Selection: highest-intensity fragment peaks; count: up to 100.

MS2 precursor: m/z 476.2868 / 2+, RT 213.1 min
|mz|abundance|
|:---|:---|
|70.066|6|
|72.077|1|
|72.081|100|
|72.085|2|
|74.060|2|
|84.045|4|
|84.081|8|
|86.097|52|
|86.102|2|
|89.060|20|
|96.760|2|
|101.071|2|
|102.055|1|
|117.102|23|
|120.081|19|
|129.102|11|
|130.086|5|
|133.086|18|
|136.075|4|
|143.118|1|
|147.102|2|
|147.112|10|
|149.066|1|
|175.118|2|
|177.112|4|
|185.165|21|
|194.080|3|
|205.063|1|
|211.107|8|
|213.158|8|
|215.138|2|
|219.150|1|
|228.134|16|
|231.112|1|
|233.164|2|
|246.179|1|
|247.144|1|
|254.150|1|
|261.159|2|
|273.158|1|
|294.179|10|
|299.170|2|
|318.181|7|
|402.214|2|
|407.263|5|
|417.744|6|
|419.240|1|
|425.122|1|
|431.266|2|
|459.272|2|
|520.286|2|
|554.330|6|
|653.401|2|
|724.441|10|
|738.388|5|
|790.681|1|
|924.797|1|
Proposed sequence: VQAVFLFK (confidence 99%)
PTMs: none | Calculated monoisotopic mass: 950.5589 Da | Mass error: +0.1 ppm | Matched intensity: 65% | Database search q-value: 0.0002 | Measured neutral mass: 950.559 Da
Peak assignments: 72.081 (immonium V), 84.045 (immonium Q-NH3), 84.081 (immonium K-NH3), 86.097 (immonium L/I), 101.071 (immonium Q), 120.081 (immonium F), 129.102 (y1-H2O), 130.086 (y1-NH3), 147.112 (y1), 211.107 (b2-NH3), 219.150 (int VF-CO), 228.134 (b2), 233.164 (int FL-CO), 247.144 (int VF), 261.159 (int FL), 294.179 (y2), 299.170 (b3), 318.181 (int AVF), 407.263 (y3), 431.266 (int AVFL), 554.330 (y4), 653.401 (y5), 724.441 (y6)

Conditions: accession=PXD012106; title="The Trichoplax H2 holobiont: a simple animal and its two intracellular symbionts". Material from Trichoplax sp. H2 was analysed. Sample conditions: material: whole animals. enzyme=trypsin. Instrument: Q Exactive, HCD.